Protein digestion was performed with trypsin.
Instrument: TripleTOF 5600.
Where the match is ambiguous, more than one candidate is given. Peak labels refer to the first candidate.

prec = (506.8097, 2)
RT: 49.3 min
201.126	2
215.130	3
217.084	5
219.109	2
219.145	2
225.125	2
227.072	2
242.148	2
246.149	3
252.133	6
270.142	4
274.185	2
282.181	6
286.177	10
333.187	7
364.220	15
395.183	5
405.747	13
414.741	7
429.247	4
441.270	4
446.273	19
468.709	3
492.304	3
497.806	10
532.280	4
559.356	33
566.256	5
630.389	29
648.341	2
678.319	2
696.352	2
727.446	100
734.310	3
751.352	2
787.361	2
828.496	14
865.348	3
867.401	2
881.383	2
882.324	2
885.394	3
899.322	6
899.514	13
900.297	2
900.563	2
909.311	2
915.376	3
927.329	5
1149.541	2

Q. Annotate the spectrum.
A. y7 (727.446), y5 (559.356), y6 (630.389), y4 (446.273), y7(2+) (364.220), y8 (828.496), y9 (899.514), y8-H2O(2+) (405.747), b3 (286.177), p-H2O(2+) (497.806), y3 (333.187), ATP-H2O internal (252.133), PAL internal (282.181), y9-H2O(2+) (441.270), ATP internal (270.142), y4-NH3 (429.247)

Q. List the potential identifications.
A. LATPALLGTR
Confidence in the match: 0.99